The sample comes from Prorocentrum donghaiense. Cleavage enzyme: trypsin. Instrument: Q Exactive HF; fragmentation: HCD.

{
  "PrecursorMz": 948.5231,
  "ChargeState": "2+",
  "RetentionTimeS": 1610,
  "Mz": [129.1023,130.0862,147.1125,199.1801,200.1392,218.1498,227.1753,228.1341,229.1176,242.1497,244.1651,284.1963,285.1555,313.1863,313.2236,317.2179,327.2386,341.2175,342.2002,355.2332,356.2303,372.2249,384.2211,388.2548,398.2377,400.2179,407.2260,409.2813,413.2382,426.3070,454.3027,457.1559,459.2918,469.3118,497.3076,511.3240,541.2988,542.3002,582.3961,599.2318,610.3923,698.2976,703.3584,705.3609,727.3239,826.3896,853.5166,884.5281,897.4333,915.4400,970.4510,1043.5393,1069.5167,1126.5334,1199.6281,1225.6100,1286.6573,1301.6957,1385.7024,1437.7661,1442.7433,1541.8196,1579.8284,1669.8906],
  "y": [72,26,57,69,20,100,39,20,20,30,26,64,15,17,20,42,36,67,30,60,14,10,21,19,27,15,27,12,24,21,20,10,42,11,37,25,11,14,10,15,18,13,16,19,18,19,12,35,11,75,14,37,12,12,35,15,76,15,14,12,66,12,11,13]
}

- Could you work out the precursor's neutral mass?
  Using (m/z − 1.00728) × 2, the mass is 1895.032 Da.

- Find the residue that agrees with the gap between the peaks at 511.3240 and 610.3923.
  A gap of 99.0683 fits valine (V), residue mass 99.0684.

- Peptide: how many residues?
  Its length is 20 residues.

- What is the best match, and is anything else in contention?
  IIGAVGVSGVKPDEDAAVAK [0.99]

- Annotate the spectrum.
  {"218.1498": "y_2", "1286.6573": "y_13", "915.4400": "y_9", "129.1023": "y_1-H2O", "199.1801": "a_2", "341.2175": "internal IGAV", "1442.7433": "y_15", "284.1963": "b_3", "355.2332": "b_4", "147.1125": "y_1", "317.2179": "y_3", "459.2918": "y_5", "227.1753": "b_2", "1043.5393": "y_10", "327.2386": "a_4", "1199.6281": "y_12", "242.1497": "internal IGA", "130.0862": "y_1-NH3", "511.3240": "b_6", "426.3070": "a_5", "228.1341": "internal GAV", "200.1392": "y_2-H2O", "454.3027": "b_5", "388.2548": "y_4", "610.3923": "b_7", "313.1863": "internal AAVA", "703.3584": "y_7", "599.2318": "internal PDEDAA", "285.1555": "internal GAVG", "1541.8196": "y_16", "1437.7661": "b_15", "853.5166": "b_10", "1579.8284": "b_17", "897.4333": "y_9-H2O", "457.1559": "internal PDED", "372.2249": "internal SGVK", "582.3961": "a_7"}

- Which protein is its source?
  Heme-binding protein (PCOR1329_LOCUS85082, A0ABN9YE55, Prorocentrum cordatum), residues 62 to 81.

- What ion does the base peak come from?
  The annotation at m/z 218.1498 is y_2, which stands for the last 2 residues (AK), charge 1+.